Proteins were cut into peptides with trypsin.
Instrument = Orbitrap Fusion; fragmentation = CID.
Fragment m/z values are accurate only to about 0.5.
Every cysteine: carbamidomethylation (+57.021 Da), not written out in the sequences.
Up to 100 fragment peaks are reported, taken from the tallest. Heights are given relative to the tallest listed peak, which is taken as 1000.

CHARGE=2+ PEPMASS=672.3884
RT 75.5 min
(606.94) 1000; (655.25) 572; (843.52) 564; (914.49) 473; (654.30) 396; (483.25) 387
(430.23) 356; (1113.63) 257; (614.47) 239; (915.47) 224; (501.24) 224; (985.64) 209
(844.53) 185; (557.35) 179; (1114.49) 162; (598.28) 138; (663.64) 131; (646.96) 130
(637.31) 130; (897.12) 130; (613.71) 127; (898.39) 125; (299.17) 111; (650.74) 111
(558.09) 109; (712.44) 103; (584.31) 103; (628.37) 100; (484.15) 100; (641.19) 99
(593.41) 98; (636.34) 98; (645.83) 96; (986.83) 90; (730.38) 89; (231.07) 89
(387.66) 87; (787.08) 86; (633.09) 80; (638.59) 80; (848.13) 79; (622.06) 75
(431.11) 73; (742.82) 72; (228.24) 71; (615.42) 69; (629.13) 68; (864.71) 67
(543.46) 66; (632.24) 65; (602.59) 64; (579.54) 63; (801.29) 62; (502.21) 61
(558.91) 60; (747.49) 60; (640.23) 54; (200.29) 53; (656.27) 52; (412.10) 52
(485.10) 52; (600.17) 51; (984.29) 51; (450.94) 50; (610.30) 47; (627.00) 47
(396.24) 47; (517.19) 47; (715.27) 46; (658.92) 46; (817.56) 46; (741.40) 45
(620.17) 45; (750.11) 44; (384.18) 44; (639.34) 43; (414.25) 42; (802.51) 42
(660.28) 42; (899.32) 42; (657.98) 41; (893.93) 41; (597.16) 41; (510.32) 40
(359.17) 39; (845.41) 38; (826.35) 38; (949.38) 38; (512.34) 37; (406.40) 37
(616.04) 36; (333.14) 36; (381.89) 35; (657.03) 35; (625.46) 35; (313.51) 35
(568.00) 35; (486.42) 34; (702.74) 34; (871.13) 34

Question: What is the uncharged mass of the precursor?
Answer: Subtract 1.00728 from the m/z and multiply the result by 2: 1342.762 Da.

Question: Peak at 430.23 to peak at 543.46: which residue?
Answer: The gap is 113.23, which matches leucine or isoleucine (L/I), residue mass 113.08.

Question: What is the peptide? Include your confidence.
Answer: {"NLSSVTQAIAQVL": "very strong"}

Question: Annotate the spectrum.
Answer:
231.07,y2
359.17,y3
430.23,y4
543.46,y5
614.47,y6
843.52,y8
228.24,b2
501.24,b5
730.38,b7
801.29,b8
914.49,b9
985.64,b10
1113.63,b11
384.18,b4-H2O
483.25,b5-H2O
584.31,b6-H2O
712.44,b7-H2O
200.29,a2
663.64,parent-H2O(2+)
431.11,y4 M+1
502.21,b5 M+1
615.42,y6 M+1
844.53,y8 M+1
915.47,b9 M+1
986.83,b10 M+1
1114.49,b11 M+1